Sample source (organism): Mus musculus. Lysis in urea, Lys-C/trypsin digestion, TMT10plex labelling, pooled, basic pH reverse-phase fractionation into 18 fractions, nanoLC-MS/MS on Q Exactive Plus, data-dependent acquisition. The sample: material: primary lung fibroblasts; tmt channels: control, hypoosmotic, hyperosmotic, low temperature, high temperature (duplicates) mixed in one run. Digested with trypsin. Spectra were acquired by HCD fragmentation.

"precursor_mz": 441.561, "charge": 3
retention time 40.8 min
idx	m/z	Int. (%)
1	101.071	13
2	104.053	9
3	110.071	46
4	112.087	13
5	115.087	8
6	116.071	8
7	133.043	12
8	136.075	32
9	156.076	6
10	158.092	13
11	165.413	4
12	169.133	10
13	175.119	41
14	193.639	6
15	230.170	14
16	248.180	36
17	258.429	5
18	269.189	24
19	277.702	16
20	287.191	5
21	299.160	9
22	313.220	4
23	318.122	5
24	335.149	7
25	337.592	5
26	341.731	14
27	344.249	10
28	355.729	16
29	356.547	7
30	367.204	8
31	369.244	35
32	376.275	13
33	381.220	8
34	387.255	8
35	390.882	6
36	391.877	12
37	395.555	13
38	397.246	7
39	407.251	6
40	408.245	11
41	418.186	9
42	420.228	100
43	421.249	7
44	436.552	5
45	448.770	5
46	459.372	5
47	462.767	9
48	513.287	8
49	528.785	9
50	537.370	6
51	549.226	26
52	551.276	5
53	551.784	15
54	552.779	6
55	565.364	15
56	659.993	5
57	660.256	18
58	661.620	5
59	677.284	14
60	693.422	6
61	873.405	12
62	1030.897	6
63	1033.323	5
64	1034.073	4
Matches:
- [+229.1629]-RPVQMM[+15.9949]C[+57.0215]R 80%
- [+229.1629]-RPVQM[+15.9949]MC[+57.0215]R 15%
Source protein: Leukocyte elastase inhibitor (Serpinb9, O08797)
Species: Mus musculus
Observed mass: 1321.661 Da
Ions assigned under the best match:
101.071 → Q immonium
104.053 → M immonium
112.087 → R-NH3 immonium
133.043 → C(cam) immonium
158.092 → y1-NH3
175.119 → y1
193.639 → b1 2+
230.170 → cleaved tag
318.122 → y2-NH3
335.149 → y2
355.729 → b4 2+
418.186 → y3-CH4SO
420.228 → precursor-CH4SO 3+
421.249 → b5 2+
549.226 → y4-CH4SO
565.364 → b3-NH3
677.284 → y5-CH4SO
693.422 → b4-NH3
873.405 → y7-CH4SO